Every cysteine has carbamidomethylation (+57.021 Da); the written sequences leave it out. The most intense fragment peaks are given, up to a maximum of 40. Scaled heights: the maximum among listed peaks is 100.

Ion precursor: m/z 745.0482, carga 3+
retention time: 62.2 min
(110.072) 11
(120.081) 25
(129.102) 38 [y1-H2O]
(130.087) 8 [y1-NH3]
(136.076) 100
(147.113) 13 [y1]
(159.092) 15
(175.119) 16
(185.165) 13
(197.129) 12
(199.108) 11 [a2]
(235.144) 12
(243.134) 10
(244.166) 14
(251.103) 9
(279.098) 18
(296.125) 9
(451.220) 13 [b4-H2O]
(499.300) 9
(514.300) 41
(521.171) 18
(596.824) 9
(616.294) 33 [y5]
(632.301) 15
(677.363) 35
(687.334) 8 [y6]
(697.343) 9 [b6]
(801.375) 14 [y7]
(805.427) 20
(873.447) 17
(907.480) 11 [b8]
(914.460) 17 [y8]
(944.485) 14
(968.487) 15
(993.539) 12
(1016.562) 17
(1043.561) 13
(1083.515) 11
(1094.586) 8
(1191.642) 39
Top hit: EPIEVEPLPTDVLNAPQDEK
Confidence in the match: fairly confident
Alternatives: none in contention
Mods: none; Monoisotopic mass: 2232.1162 Da; Explained intensity: 24%; Precursor neutral mass: 2232.123 Da; Order taken from the database: E1-E6, P7-L8, P9-V12, P16-E19

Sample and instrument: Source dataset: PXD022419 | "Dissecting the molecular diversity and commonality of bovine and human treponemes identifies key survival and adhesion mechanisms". Recorded for this sample: organism: Treponema phagedenis; material: cell pellet. Digestion was done with trypsin. Data were collected on Q Exactive.